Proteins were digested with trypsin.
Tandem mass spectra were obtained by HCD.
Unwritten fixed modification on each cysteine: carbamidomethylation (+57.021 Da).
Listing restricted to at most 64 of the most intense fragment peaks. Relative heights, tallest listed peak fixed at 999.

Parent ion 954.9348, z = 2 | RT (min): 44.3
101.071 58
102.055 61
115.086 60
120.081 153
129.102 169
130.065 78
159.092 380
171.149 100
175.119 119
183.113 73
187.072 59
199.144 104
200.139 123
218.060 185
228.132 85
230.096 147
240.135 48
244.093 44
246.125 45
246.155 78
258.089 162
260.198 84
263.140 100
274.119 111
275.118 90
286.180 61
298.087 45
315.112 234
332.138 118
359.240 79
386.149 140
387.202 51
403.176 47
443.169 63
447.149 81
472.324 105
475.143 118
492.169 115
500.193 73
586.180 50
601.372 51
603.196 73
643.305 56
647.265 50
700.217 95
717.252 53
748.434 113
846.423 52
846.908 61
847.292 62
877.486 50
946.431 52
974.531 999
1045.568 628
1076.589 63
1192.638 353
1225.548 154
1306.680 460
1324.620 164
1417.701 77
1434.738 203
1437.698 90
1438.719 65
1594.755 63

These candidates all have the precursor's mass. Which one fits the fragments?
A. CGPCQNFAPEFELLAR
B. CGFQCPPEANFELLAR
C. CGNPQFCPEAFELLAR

Selected: A, CGPCQNFAPEFELLAR.

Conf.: high
Fragment assignments:
m/z 101.071: imm(Q)
m/z 102.055: imm(E)
m/z 120.081: imm(F)
m/z 175.119: y1
m/z 218.060: b2
m/z 230.096: internal PC-28
m/z 246.155: y2
m/z 258.089: internal PC
m/z 315.112: b3
m/z 359.240: y3
m/z 386.149: internal PCQ
m/z 443.169: internal GPCQ
m/z 447.149: a4
m/z 472.324: y4
m/z 475.143: b4
m/z 500.193: internal PCQN
m/z 586.180: b5-17
m/z 601.372: y5
m/z 603.196: b5
m/z 647.265: internal PCQNF
m/z 700.217: b6-17
m/z 748.434: y6
m/z 847.292: b7-17
m/z 877.486: y7
m/z 946.431: precursor-17^2+
m/z 974.531: y8
m/z 1045.568: y9
m/z 1192.638: y10
m/z 1306.680: y11
m/z 1417.701: y12-17
m/z 1434.738: y12
m/z 1594.755: y13